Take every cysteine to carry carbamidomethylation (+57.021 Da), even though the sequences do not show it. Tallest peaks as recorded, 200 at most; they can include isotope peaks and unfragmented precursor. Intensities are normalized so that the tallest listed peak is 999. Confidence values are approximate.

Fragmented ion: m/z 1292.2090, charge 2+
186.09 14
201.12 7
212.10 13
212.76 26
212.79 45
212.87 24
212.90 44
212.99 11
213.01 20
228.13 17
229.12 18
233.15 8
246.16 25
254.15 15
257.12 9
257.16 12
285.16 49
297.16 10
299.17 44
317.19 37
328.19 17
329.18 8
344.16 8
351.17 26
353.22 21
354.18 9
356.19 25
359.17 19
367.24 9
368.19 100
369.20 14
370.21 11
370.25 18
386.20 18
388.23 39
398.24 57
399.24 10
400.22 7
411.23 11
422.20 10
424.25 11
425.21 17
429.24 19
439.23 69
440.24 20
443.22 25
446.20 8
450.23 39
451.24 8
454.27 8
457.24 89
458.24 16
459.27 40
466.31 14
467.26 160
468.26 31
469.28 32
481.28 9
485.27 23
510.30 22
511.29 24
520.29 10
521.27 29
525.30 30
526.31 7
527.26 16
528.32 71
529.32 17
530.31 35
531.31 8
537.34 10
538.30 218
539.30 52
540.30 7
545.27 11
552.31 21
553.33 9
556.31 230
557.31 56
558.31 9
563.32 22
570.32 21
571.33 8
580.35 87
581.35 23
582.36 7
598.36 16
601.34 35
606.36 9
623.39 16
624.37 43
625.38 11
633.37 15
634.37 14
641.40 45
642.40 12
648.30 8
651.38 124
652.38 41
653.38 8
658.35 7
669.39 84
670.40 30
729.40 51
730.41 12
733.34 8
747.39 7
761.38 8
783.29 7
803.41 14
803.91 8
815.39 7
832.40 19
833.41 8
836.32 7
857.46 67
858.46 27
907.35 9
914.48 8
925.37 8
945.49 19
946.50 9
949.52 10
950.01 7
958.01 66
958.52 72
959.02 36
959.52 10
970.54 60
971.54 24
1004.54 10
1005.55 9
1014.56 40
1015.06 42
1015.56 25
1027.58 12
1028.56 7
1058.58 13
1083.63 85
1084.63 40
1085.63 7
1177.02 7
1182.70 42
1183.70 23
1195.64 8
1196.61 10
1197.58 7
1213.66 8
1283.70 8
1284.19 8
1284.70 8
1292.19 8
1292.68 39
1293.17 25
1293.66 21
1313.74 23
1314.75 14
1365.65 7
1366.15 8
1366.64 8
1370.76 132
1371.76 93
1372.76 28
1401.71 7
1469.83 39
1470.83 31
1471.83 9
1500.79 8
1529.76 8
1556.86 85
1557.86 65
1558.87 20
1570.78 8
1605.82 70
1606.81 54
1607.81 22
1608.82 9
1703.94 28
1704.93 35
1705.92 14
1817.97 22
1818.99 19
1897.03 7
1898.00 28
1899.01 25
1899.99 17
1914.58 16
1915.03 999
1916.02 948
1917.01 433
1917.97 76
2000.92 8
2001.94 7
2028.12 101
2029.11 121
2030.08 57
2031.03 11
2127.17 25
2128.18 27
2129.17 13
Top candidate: ASIGGAVIPNFSVGMVLLQQAAAAAAR, probability 99%
Modifications: none
Elemental formula: C114H191N33O33S
Cleavages seen: 22 of 26
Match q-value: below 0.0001
Peak assignments:
mz,ion
246.16,y2
317.19,y3
388.23,y4
459.27,y5
530.31,y6
601.34,y7
729.40,y8
857.46,y9
970.54,y10
1083.63,y11
1182.70,y12
1313.74,y13
1370.76,y14
1469.83,y15
1556.86,y16
1703.94,y17
1817.97,y18
1915.03,y19
958.01,y19^2
2028.12,y20
1014.56,y20^2
2127.17,y21
329.18,b4
386.20,b5
556.31,b7
669.39,b8
1213.66,b13
1500.79,b16
1897.03,y19-18
1898.00,y19-17
254.15,b3-18
368.19,b5-18
439.23,b6-18
538.30,b7-18
651.38,b8-18
1195.64,b13-18
528.32,a7
641.40,a8
1283.70,precursor-17^2
186.09,GGA internal
201.12,SI internal
212.10,PN internal
228.13,IGG internal
257.12,QQ internal
285.16,GGAV internal
299.17,IGGA internal
359.17,PNF internal
370.21,LQQ internal
424.25,VIPN internal
446.20,PNFS internal
545.27,PNFSV internal
369.20,b5-18 M+1
529.32,a7 M+1
531.31,y6 M+1
539.30,b7-18 M+1
540.30,b7-18 M+2
557.31,b7 M+1
558.31,b7 M+2
642.40,a8 M+1
652.38,b8-18 M+1
670.40,b8 M+1
730.41,y8 M+1
858.46,y9 M+1
958.52,y19^2 M+1
959.02,y19^2 M+2
959.52,y19^2 M+3
971.54,y10 M+1
1015.06,y20^2 M+1
1015.56,y20^2 M+2
1084.63,y11 M+1
1085.63,y11 M+2
1183.70,y12 M+1
1314.75,y13 M+1
1371.76,y14 M+1
1372.76,y14 M+2
1470.83,y15 M+1
1471.83,y15 M+2
1557.86,y16 M+1
1558.87,y16 M+2
1899.01,y19-17 M+1
1916.02,y19 M+1
1917.01,y19 M+2
2128.18,y21 M+1
2129.17,y21 M+2

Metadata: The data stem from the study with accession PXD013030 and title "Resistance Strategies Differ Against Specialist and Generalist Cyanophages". Sample conditions: organism: Synechococcus; treatment: cyanophage infection. Digestion: trypsin. Instrument: Q Exactive; fragmentation: HCD.